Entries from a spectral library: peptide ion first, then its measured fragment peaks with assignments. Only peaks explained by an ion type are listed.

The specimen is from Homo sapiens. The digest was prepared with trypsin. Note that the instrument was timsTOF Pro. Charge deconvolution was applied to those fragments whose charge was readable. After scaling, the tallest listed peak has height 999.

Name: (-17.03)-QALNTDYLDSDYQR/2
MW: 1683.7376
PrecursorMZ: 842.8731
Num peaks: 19
268.163 181 a3
313.115 142 internal-NTD-H2O
331.126 154 internal-NTD
410.202 169 b4
444.207 135 internal-LNTD
493.241 254 b5-H2O
494.189 87 internal-NTDY
511.251 903 b5
581.268 418 y4
609.253 368 b6-NH3
626.282 690 b6
668.302 659 y5
789.348 102 b7
896.413 999 y7
1059.478 567 y8
1174.504 619 y9
1275.551 159 y10
1371.578 330 y11-H2O
1484.667 305 y12-H2O
Probability correct: 0.99

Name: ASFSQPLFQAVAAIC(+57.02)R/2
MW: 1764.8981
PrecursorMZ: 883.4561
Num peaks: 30
288.131 105 b3-H2O
306.146 29 b3
318.121 35 y2-NH3
335.147 71 y2
375.166 107 b4-H2O
393.177 80 b4
448.231 54 y3
493.241 18 a5
519.268 141 y4
521.237 152 b5
557.310 58 internal-PLFQA
590.306 277 y5
618.292 50 b6
656.373 30 internal-PLFQAV
689.378 181 y6
713.367 24 b7-H2O
731.375 81 b7
760.415 299 y7
804.431 16 y14++
850.451 21 a8
860.433 36 b8-H2O
878.446 15 b8
888.474 375 y8
1006.509 34 b9
1035.542 239 y9
1077.540 26 b10
1148.627 72 y10
1245.680 999 y11
1373.739 42 y12
1591.807 23 b15
Probability correct: 0.99

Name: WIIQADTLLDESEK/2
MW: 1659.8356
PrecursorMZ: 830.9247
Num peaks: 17
272.174 895 a2
300.166 999 b2
413.256 467 b3
492.230 199 y4
595.321 130 b5-NH3
615.798 153 y11-H2O++
703.310 136 y6-NH3
720.345 346 y6
729.373 306 y13-NH3++
822.417 431 precursor-NH3++
833.419 127 y7
934.487 218 y8
1120.546 553 y10
1248.592 671 y11
1343.662 154 y12-H2O
1361.684 531 y12
1660.855 959 precursor
Probability correct: 0.99

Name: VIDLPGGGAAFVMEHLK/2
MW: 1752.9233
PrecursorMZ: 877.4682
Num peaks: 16
310.176 44 b3-H2O
328.186 501 b3
342.202 63 internal-IDL
397.254 99 y3
526.297 125 y4
657.334 999 y5
713.882 101 y14++
756.408 169 y6
903.483 109 y7
957.489 41 y8-NH3
974.514 59 y8
1045.557 36 y9
1159.598 68 y11
1216.617 246 y12
1313.675 600 y13
1426.761 28 y14
Probability correct: 0.99

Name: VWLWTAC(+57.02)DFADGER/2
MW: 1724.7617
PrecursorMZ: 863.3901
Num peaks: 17
286.153 461 b2
300.168 158 internal-WL
361.180 189 y3
399.238 536 b3
476.211 97 y4
486.247 78 internal-WLW
547.248 183 y5
585.316 72 b4
694.318 127 y6
757.406 63 b6
809.342 143 y7
969.373 435 y8
1040.414 715 y9
1141.459 999 y10
1327.537 313 y11
1440.634 188 y12
1626.706 245 y13
Probability correct: 0.99